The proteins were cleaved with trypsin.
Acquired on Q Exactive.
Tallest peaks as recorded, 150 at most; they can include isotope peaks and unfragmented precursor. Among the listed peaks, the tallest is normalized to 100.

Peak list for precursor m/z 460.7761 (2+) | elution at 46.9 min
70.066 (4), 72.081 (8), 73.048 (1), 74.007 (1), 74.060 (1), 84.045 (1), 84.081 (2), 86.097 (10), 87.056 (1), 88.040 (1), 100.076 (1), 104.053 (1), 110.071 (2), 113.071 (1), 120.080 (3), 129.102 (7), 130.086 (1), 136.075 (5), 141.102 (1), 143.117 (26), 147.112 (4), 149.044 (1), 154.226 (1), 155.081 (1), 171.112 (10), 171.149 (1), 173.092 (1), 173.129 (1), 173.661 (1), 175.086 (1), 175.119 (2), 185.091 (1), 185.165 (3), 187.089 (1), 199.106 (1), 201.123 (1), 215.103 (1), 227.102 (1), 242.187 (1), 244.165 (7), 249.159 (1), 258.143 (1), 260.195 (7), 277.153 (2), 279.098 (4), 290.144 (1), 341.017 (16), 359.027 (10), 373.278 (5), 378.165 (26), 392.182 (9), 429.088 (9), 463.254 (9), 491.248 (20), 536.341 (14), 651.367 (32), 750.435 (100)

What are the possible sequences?
1) AVVDYLIK | 99%

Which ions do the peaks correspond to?
72.081 [immonium V], 84.081 [immonium K-NH3], 86.097 [immonium L/I], 88.040 [immonium D], 129.102 [y_1-H2O], 130.086 [y_1-NH3], 136.075 [immonium Y], 143.117 [a_2], 147.112 [y_1], 171.112 [b_2], 215.103 [internal-VD], 242.187 [a_3], 249.159 [internal-YL-CO], 260.195 [y_2], 277.153 [internal-YL], 279.098 [internal-DY], 373.278 [y_3], 378.165 [internal-VDY], 392.182 [internal-DYL], 491.248 [internal-VDYL], 536.341 [y_4], 651.367 [y_5], 750.435 [y_6]

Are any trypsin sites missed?
Missed cleavages: none.

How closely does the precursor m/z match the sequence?
That is an error of -0.2 ppm, since the calculated m/z is 460.7762.

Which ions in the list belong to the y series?
y1, y2, y3, y4, y5 and y6.

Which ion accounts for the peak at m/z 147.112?
The annotation at m/z 147.112 is y_1, which stands for the last residue (K), charge 1+.